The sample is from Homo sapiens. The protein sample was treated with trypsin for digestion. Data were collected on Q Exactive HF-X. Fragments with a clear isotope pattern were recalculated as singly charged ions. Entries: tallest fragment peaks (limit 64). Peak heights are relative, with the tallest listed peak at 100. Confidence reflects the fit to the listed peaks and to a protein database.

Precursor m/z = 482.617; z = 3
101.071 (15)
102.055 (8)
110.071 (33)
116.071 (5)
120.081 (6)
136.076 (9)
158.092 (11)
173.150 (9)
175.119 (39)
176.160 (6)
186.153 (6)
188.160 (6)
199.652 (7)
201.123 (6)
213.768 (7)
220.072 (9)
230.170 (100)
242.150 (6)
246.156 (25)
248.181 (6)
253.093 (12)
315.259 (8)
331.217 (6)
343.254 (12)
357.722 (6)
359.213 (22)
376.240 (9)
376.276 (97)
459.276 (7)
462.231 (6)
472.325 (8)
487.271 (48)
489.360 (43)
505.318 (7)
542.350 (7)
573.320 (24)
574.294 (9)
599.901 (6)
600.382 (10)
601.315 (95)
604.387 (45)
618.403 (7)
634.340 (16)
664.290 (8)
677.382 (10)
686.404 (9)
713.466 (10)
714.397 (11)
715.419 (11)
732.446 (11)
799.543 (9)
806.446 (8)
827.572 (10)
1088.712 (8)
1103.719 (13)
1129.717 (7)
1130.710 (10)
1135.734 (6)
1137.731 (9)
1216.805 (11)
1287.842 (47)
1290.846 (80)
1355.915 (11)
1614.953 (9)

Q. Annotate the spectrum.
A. y1 +K(tmt) at 376.276, y2 +I at 489.360, y3 +D at 604.387, y4 +Q at 732.446, b1 +(tmt)-E at 359.213, b2 +Q at 487.271, b3 +N at 601.315, b4 +L at 714.397, y4-NH3 at 715.419, y4-H2O^2 at 357.722, a1 at 331.217, a2 at 459.276, a3 at 573.320, a4 at 686.404, immonium Q at 101.071, immonium E at 102.055, cleaved tag at 230.170

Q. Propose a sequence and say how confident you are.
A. (tmt)-EQNLQDIK(tmt) (confidence 0.99)